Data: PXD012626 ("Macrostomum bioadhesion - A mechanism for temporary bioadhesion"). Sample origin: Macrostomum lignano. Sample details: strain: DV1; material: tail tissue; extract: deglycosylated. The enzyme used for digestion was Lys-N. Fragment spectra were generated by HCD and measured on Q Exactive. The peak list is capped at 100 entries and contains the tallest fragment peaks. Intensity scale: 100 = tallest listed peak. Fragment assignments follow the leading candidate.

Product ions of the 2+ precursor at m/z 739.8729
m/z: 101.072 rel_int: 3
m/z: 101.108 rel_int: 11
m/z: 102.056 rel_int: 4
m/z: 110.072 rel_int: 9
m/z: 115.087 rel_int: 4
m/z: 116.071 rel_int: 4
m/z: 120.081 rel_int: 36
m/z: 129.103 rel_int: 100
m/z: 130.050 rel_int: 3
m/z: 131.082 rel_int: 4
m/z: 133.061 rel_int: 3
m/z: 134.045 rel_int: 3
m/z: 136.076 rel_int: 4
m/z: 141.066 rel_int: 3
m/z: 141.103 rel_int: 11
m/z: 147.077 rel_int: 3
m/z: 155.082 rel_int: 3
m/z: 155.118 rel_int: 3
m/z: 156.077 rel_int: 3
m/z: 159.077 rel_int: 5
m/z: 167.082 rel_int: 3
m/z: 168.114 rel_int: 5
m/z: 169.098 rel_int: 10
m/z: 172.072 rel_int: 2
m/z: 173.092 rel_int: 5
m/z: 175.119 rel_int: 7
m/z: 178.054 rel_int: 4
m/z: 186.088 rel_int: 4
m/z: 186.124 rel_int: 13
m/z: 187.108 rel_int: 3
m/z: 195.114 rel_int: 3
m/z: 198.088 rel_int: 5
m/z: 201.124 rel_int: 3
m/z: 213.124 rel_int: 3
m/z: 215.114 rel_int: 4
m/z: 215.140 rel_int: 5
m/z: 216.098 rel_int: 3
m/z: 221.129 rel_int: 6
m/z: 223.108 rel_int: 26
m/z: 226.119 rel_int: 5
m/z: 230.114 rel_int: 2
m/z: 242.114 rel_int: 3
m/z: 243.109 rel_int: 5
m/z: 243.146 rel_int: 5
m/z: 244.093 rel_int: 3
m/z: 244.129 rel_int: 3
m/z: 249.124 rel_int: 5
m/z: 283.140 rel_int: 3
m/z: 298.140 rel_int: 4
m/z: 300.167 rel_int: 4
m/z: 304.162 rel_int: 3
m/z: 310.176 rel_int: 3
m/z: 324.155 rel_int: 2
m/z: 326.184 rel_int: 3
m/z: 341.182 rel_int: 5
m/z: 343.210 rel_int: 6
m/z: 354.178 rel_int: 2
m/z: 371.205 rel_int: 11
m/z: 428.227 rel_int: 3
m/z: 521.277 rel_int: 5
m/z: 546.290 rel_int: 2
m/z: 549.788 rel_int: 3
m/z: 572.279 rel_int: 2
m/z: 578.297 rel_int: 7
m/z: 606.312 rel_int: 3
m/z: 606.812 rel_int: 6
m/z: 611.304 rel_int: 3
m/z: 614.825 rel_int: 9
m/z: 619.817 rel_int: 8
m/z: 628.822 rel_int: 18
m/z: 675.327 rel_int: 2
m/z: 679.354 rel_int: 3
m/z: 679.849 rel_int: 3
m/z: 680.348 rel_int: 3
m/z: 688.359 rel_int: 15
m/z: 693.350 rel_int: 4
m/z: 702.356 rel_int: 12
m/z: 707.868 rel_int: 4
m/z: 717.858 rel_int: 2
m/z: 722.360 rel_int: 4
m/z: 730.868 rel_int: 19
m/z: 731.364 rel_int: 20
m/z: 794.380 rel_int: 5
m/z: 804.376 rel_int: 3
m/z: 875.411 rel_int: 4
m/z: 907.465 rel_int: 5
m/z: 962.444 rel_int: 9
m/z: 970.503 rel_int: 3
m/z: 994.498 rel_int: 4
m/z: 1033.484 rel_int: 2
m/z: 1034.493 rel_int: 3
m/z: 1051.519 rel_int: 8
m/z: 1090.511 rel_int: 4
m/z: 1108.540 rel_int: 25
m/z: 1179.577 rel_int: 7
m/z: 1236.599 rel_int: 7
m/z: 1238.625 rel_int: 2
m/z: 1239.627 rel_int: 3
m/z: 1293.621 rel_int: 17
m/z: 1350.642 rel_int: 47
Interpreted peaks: y2 +FG = 223.108 | y3 +T = 324.155 | y8 = 794.380 | y9 +I = 907.465 | y10 +S = 994.498 | y11 +G = 1051.519 | y12 +G = 1108.540 | y13 +A = 1179.577 | y14 +G = 1236.599 | y15 +G = 1293.621 | y16 +G = 1350.642 | b2 +KG = 186.124 | b3 +G = 243.146 | b4 +G = 300.167 | b5 +A = 371.205 | b6 +G = 428.227 | b8 +GS = 572.279 | b11 +IRE = 970.503 | b12^2 +A = 521.277 | b13^2 +G = 549.788 | b14^2 +G = 578.297 | b15^2 +T = 628.822 | b16^2 +F = 702.356 | y11-NH3 = 1034.493 | b2-H2O = 168.114 | b2-NH3 = 169.098 | b3-NH3 = 226.119 | b4-NH3 = 283.140 | b5-NH3 = 354.178 | b15-H2O = 1238.625 | b15-H2O^2 = 619.817 | b16-H2O^2 = 693.350 | a1 = 101.108 | a5 = 343.210 | prec-H2O^2 = 730.868 | prec-NH3^2 = 731.364 | int. GT-CO = 131.082 | int. GT-H2O = 141.066 | int. GT = 159.077 | int. GGG = 172.072 | int. GGA = 186.088 | int. GGT-H2O = 198.088 | int. SI = 201.124 | int. GGT = 216.098 | int. TF-CO = 221.129 | int. GGGA = 243.109 | int. TF = 249.124 | Imm-E = 102.056 | Imm-F = 120.081 | b15-H2O+i = 1239.627
Leading candidate: KGGGAGGSIREAGGTFG (prob. 99%)
Elemental formula: C61H99N21O22
Theoretical neutral mass: 1477.7274 Da
Error: +2.6 ppm
Share of listed intensity explained: 58%
Precursor neutral mass: 1477.731 Da